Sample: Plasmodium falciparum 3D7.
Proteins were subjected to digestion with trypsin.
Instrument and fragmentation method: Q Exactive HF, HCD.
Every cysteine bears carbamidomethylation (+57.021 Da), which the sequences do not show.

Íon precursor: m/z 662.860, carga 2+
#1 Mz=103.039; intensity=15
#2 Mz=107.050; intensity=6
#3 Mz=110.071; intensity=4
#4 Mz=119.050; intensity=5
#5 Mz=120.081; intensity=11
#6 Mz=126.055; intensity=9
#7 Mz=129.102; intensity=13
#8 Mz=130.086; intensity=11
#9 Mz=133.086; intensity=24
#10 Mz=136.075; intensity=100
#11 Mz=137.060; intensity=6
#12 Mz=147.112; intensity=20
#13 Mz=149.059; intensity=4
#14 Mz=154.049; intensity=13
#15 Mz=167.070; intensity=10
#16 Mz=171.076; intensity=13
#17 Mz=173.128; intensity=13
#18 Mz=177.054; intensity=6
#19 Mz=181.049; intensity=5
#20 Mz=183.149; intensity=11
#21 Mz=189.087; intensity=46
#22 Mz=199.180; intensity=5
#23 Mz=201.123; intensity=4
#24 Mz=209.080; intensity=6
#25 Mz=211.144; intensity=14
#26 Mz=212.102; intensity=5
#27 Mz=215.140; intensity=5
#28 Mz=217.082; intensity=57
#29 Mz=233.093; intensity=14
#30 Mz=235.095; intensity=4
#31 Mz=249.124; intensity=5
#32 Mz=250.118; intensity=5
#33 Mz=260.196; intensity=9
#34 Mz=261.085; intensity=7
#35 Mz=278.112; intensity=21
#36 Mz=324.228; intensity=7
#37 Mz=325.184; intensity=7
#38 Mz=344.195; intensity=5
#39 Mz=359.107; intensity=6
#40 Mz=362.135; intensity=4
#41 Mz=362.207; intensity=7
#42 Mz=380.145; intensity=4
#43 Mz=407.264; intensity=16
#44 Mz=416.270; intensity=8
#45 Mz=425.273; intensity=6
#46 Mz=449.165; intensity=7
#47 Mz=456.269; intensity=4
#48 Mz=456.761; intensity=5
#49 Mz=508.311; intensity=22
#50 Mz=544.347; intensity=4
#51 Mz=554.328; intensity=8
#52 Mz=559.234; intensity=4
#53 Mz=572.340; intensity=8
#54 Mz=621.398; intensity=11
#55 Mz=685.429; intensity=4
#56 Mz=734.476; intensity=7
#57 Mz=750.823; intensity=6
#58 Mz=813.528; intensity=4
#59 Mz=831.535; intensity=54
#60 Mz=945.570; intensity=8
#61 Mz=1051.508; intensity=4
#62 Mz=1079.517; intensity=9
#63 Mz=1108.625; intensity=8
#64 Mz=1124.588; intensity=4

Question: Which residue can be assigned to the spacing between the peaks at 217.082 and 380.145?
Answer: A residue mass of 163.063, that of tyrosine (Y), matches the observed gap of 163.063.

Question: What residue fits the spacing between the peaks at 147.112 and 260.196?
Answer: A residue mass of 113.084, that of leucine or isoleucine (L/I), matches the observed gap of 113.084.

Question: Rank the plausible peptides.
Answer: SEYNPLLTFLK, secure, 99%

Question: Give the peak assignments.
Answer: F immonium 120.081, y1-H2O 129.102, y1-NH3 130.086, Y immonium 136.075, y1 147.112, int PL-CO 183.149, a2 189.087, int PL 211.144, int NP 212.102, int LT 215.140, b2 217.082, int TF 249.124, int YN-CO 250.118, y2 260.196, int YN 278.112, int PLL 324.228, int NPL 325.184, int LTF-H2O 344.195, b3-H2O 362.135, int LTF 362.207, b3 380.145, y3 407.264, y7++ 416.270, int PLLT 425.273, y4 508.311, int PLLTF 572.340, y5 621.398, int PLLTFL 685.429, y6 734.476, y7-H2O 813.528, y7 831.535, y8 945.570, y9 1108.625

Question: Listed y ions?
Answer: y1, y2, y3, y4, y5, y6, y7, y8 and y9.

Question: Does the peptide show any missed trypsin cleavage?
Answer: There are none.

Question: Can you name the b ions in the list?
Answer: b2 and b3.